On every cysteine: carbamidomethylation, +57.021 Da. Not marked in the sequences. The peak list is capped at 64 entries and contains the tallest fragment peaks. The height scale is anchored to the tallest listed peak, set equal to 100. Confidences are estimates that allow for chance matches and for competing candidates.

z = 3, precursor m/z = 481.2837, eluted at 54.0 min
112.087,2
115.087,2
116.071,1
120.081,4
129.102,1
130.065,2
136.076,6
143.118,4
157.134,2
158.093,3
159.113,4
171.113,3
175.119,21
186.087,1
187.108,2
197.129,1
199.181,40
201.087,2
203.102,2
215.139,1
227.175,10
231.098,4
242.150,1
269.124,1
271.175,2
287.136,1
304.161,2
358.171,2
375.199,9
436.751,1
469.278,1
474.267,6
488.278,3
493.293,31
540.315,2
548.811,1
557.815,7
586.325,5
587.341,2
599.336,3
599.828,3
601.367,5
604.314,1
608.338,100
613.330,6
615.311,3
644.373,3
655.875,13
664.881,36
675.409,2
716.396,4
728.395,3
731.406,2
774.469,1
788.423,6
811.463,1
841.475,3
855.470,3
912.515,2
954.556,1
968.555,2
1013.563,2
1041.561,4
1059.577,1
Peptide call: LLTEIRDLLAER (99%)
Modified residues: none
Elemental formula: C63H112N18O20
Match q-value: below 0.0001
From protein: Large-conductance mechanosensitive channel (mscL, Q0RUG3)
Neutral mass: 1440.829 Da
Assigned peaks: 175.119 y1; 304.161 y2; 375.199 y3; 488.278 y4; 601.367 y5; 716.396 y6; 436.751 y7^2; 493.293 y8^2; 557.815 y9^2; 608.338 y10^2; 664.881 y11^2; 227.175 b2; 841.475 b7; 954.556 b8; 158.093 y1-NH3; 287.136 y2-NH3; 358.171 y3-NH3; 855.470 y7-NH3; 968.555 y8-NH3; 548.811 y9-H2O^2; 599.336 y10-H2O^2; 599.828 y10-NH3^2; 655.875 y11-H2O^2; 199.181 a2; 197.129 int(LT-H2O); 201.087 int(AE); 203.102 int(TE-CO); 215.139 int(LT); 231.098 int(TE); 112.087 R-NH3 immonium
Probable second peptide in the scan: AGGIVAALGSGLVAER/3 at m/z 480.94, with 186.087 b3; 469.278 b6; 474.267 y4; 540.315 b7; 644.373 y6; 731.406 y7; 788.423 y8

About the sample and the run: The analysed material came from Frankia alni ACN14a. The sample: strain: ACN14a. Proteins were digested with trypsin. Acquisition instrument: Q Exactive.